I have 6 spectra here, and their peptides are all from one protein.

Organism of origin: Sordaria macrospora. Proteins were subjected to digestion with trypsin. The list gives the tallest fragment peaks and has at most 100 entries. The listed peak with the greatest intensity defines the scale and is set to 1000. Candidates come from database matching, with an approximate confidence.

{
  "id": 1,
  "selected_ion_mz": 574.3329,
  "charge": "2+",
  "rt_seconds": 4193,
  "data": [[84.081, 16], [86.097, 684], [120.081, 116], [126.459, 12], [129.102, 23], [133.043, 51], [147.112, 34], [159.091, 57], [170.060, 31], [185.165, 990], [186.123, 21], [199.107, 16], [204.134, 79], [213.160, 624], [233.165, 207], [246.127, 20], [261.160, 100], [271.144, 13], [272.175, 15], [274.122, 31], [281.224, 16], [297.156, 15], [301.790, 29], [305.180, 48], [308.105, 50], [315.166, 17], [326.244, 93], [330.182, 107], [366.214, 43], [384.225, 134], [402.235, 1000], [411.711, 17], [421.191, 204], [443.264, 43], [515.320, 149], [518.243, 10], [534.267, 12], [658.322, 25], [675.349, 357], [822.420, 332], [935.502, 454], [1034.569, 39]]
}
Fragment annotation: 84.081 -> immonium K-NH3 | 86.097 -> immonium L/I | 120.081 -> immonium F | 129.102 -> y1-H2O | 133.043 -> immonium C(cam) | 147.112 -> y1 | 185.165 -> a2 | 186.123 -> y2-H2O | 199.107 -> PT internal | 204.134 -> y2 | 213.160 -> b2 | 233.165 -> LF-CO internal | 246.127 -> C[Carbamidomethyl]I-CO internal | 261.160 -> LF internal | 274.122 -> C[Carbamidomethyl]I internal | 305.180 -> y3 | 308.105 -> FC[Carbamidomethyl] internal | 326.244 -> b3 | 384.225 -> y4-H2O | 402.235 -> y4 | 411.711 -> y7²⁺ | 421.191 -> LFC[Carbamidomethyl] internal | 515.320 -> y5 | 518.243 -> FC[Carbamidomethyl]IP internal | 658.322 -> y6-NH3 | 675.349 -> y6 | 822.420 -> y7 | 935.502 -> y8 | 1034.569 -> y9
Candidate: LVLFC[Carbamidomethyl]IPTGK
Confidence: 99%

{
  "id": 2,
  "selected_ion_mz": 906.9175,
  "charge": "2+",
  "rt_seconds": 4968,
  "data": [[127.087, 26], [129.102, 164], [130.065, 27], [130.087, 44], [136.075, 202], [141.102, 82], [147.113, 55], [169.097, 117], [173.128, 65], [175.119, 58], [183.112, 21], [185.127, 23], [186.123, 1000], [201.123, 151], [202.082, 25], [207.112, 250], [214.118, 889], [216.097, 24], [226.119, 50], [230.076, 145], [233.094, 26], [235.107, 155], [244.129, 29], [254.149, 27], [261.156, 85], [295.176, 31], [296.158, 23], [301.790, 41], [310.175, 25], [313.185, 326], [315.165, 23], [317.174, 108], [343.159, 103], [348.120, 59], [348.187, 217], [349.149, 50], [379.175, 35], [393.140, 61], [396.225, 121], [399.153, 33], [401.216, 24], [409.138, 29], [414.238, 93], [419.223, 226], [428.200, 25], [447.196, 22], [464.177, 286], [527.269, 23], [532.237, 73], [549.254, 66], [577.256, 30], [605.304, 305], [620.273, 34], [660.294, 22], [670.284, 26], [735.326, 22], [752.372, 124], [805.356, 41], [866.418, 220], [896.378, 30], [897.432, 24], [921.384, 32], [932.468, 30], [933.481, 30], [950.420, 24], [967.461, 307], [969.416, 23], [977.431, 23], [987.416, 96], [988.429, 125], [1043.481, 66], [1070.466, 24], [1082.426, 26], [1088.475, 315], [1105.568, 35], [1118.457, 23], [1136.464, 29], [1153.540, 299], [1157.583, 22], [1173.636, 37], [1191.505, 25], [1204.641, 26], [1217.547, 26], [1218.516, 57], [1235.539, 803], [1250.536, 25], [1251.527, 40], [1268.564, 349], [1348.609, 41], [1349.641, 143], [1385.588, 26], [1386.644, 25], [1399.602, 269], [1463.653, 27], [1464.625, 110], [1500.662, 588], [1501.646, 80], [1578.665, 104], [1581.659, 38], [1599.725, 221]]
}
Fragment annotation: 129.102 -> y1-H2O | 130.087 -> y1-NH3 | 147.113 -> y1 | 173.128 -> VT-CO internal | 183.112 -> VT-H2O internal | 186.123 -> a2 | 201.123 -> VT internal | 202.082 -> SN internal | 214.118 -> b2 | 216.097 -> TN internal | 233.094 -> TM internal | 244.129 -> y2-NH3 | 261.156 -> y2 | 295.176 -> b3-H2O | 296.158 -> b3-NH3 | 313.185 -> b3 | 348.120 -> TMD internal | 348.187 -> y3 | 396.225 -> b4-H2O | 401.216 -> y4-H2O | 414.238 -> b4 | 419.223 -> y4 | 527.269 -> b5-H2O | 605.304 -> y5 | 660.294 -> b6 | 752.372 -> y6 | 866.418 -> y7 | 967.461 -> y8 | 1153.540 -> y9 | 1191.505 -> b10-NH3 | 1251.527 -> y10-NH3 | 1268.564 -> y10 | 1399.602 -> y11 | 1500.662 -> y12 | 1599.725 -> y13
Candidate: NVVTMDWTNFWASNK
Confidence: 90%

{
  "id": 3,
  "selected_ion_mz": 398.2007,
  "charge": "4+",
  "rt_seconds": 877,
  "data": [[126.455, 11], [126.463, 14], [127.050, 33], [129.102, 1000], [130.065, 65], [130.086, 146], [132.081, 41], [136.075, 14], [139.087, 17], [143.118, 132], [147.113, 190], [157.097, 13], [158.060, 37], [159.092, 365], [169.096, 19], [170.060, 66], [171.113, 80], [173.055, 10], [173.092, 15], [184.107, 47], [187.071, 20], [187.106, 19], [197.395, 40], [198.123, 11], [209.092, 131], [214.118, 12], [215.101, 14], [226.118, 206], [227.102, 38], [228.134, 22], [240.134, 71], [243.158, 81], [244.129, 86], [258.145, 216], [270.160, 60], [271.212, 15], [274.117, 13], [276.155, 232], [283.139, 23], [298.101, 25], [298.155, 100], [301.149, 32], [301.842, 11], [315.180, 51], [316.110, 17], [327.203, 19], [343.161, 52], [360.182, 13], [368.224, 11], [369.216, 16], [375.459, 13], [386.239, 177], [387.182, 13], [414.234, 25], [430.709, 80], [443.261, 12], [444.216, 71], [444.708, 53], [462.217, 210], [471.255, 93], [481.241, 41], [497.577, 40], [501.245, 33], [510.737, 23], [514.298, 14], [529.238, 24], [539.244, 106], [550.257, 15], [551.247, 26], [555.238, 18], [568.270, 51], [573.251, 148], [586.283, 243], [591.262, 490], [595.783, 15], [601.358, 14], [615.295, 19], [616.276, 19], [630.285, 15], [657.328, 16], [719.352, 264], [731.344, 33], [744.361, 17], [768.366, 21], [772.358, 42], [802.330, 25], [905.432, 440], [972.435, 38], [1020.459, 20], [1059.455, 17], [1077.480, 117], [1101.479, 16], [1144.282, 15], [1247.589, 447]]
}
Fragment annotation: 129.102 -> y1-H2O | 130.086 -> y1-NH3 | 143.118 -> GL-CO internal | 147.113 -> y1 | 159.092 -> immonium W | 171.113 -> GL internal | 173.055 -> GD internal | 187.071 -> EG internal | 187.106 -> a2 | 215.101 -> b2 | 228.134 -> GLG internal | 244.129 -> DK internal | 258.145 -> y2-H2O | 276.155 -> y2 | 298.101 -> EGE-H2O internal | 301.149 -> DKG internal | 315.180 -> WK internal | 316.110 -> EGE internal | 343.161 -> GLGD internal | 360.182 -> y6²⁺ | 387.182 -> y3-H2O | 414.234 -> DKGL internal | 444.708 -> y7-NH3²⁺ | 462.217 -> y4 | 497.577 -> y13³⁺ | 501.245 -> WKEG internal | 510.737 -> y8²⁺ | 539.244 -> y9²⁺ | 573.251 -> y5-H2O | 591.262 -> y5 | 595.783 -> y10²⁺ | 615.295 -> y11-H2O²⁺ | 719.352 -> y6 | 905.432 -> y7 | 1020.459 -> y8 | 1059.455 -> y9-H2O | 1077.480 -> y9 | 1247.589 -> y11
Candidate: VDKGLGDWKEGEEK
Confidence: 99%

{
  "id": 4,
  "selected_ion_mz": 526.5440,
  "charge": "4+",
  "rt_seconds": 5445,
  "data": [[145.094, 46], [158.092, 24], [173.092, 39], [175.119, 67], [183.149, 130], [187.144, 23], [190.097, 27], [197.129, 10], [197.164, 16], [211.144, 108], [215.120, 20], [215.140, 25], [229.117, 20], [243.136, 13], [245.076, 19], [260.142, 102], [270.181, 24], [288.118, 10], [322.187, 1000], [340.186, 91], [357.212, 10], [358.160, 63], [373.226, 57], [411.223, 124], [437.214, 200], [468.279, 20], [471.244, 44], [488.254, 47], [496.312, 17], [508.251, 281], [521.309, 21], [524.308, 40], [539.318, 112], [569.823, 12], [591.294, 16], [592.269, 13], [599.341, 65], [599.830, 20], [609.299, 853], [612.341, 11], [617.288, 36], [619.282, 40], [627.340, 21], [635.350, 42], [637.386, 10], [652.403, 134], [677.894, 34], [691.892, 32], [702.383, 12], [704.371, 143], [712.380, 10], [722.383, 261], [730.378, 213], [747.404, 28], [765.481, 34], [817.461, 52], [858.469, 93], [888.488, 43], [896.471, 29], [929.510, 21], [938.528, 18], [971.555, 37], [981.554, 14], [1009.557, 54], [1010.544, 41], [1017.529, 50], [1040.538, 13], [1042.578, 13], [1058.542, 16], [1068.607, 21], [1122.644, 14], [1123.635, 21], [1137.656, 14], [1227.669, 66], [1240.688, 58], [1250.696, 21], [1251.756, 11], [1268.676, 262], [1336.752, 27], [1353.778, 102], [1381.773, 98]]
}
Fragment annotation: 158.092 -> y1-NH3 | 173.092 -> TA internal | 175.119 -> y1 | 183.149 -> PL-CO internal | 187.144 -> LT-CO internal | 197.129 -> LT-H2O internal | 211.144 -> PL internal | 215.140 -> LT internal | 229.117 -> LD internal | 245.076 -> DE internal | 260.142 -> b2 | 288.118 -> TAD internal | 322.187 -> y2 | 340.186 -> PLE internal | 357.212 -> KLD internal | 358.160 -> LDE internal | 373.226 -> b3 | 411.223 -> PLEA internal | 437.214 -> y3 | 468.279 -> ELKP internal | 471.244 -> LDEL internal | 488.254 -> b4 | 508.251 -> y4 | 524.308 -> PLEAL internal | 591.294 -> y5-H2O | 592.269 -> y5-NH3 | 609.299 -> y5 | 637.386 -> PLEALL internal | 702.383 -> a6 | 704.371 -> y6-H2O | 722.383 -> y6 | 730.378 -> b6 | 817.461 -> y7-H2O | 858.469 -> b7 | 888.488 -> y8-H2O | 1017.529 -> y9-H2O | 1068.607 -> b9 | 1227.669 -> y11-H2O | 1353.778 -> a12 | 1381.773 -> b12
Candidate: MKLDELKPLEALLTADFR
Confidence: 99%

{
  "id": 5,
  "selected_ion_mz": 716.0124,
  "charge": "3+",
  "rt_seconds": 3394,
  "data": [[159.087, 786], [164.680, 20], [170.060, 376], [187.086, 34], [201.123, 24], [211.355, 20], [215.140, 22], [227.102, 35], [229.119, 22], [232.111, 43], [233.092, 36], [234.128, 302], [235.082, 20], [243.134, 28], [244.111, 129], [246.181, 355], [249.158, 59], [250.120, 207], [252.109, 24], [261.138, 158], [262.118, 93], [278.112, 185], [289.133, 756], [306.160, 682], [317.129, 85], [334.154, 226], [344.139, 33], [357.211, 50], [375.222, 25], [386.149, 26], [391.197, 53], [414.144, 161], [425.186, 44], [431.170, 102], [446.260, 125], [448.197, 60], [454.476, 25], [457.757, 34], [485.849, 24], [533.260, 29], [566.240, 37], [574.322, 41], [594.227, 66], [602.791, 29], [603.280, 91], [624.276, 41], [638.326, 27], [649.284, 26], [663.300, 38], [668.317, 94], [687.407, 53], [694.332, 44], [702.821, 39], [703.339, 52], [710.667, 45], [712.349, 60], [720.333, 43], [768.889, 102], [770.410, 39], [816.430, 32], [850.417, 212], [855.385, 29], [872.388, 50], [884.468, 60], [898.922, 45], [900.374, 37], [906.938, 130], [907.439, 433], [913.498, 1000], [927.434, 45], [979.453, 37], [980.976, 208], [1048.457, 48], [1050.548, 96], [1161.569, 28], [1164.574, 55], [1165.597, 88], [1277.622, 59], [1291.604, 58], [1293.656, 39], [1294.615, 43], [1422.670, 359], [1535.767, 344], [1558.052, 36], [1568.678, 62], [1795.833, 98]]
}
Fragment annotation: 246.181 -> y2 | 306.160 -> a2 | 334.154 -> b2 | 357.211 -> y3-H2O | 375.222 -> y3 | 391.197 -> NYI internal | 431.170 -> b3-NH3 | 446.260 -> y4 | 448.197 -> b3 | 574.322 -> y5 | 594.227 -> b4-NH3 | 638.326 -> y11-H2O²⁺ | 687.407 -> y6 | 703.339 -> y12-NH3²⁺ | 906.938 -> y15²⁺ | 913.498 -> y8 | 1050.548 -> y9 | 1422.670 -> y12 | 1535.767 -> y13 | 1795.833 -> y15-NH3
Candidate: WFNYIEENHPEIQAEVK
Confidence: 99%

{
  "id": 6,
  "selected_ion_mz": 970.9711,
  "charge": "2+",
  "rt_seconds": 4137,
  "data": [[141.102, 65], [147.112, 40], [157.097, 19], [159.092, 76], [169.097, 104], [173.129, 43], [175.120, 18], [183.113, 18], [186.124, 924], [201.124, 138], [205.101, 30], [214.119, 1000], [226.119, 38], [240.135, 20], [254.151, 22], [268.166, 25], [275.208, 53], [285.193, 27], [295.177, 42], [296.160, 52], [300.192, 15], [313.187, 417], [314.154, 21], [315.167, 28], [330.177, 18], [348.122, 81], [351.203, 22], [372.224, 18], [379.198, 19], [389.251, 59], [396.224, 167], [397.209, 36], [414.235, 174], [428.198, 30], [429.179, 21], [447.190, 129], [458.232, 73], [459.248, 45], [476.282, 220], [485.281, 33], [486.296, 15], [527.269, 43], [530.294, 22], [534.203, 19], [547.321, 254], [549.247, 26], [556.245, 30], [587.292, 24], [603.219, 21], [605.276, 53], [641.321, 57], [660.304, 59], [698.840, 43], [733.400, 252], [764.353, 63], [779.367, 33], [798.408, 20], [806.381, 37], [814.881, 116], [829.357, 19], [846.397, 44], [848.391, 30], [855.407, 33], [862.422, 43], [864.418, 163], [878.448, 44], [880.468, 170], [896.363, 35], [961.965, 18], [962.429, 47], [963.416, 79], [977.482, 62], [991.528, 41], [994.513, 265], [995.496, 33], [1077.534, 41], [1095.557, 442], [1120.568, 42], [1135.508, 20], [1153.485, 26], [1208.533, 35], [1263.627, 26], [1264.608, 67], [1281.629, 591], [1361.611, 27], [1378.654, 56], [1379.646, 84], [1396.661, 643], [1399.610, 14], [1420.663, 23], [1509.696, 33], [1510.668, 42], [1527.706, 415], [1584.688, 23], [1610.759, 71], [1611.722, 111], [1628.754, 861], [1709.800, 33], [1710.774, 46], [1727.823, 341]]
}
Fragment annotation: 147.112 -> y1 | 159.092 -> immonium W | 173.129 -> VT-CO internal | 183.113 -> VT-H2O internal | 186.124 -> a2 | 201.124 -> VT internal | 214.119 -> b2 | 275.208 -> y2 | 285.193 -> a3 | 295.177 -> b3-H2O | 296.160 -> b3-NH3 | 300.192 -> VVT internal | 313.187 -> b3 | 330.177 -> SNK internal | 348.122 -> TMD internal | 372.224 -> y3-NH3 | 389.251 -> y3 | 396.224 -> b4-H2O | 397.209 -> b4-NH3 | 414.235 -> b4 | 447.190 -> VTMD internal | 476.282 -> y4 | 527.269 -> b5-H2O | 530.294 -> y5-NH3 | 534.203 -> TMDW internal | 547.321 -> y5 | 549.247 -> WTNF internal | 641.321 -> y10²⁺ | 660.304 -> b6 | 698.840 -> y11²⁺ | 733.400 -> y6 | 764.353 -> y12²⁺ | 814.881 -> y13²⁺ | 829.357 -> b7-NH3 | 855.407 -> y14-H2O²⁺ | 864.418 -> y14²⁺ | 880.468 -> y7 | 961.965 -> p-H2O²⁺ | 977.482 -> y8-NH3 | 994.513 -> y8 | 1095.557 -> y9 | 1208.533 -> b10 | 1263.627 -> y10-H2O | 1264.608 -> y10-NH3 | 1281.629 -> y10 | 1378.654 -> y11-H2O | 1379.646 -> y11-NH3 | 1396.661 -> y11 | 1509.696 -> y12-H2O | 1510.668 -> y12-NH3 | 1527.706 -> y12 | 1610.759 -> y13-H2O | 1611.722 -> y13-NH3 | 1628.754 -> y13 | 1709.800 -> y14-H2O | 1727.823 -> y14
Candidate: NVVTMDWTNFWASNKK
Confidence: 99%

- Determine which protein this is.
  glutamate--tRNA ligase (SMACR_05130, A0A8S8ZMM9).

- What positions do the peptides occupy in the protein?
  MKLDELKPLEALLTADFR (1-18), WFNYIEENHPEIQAEVK (74-90), NVVTMDWTNFWASNK (409-423), NVVTMDWTNFWASNKK (409-424), VDKGLGDWKEGEEK (593-606), LVLFCIPTGK (608-617).

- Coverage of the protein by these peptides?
  In residues: 75 of 621, or 12%.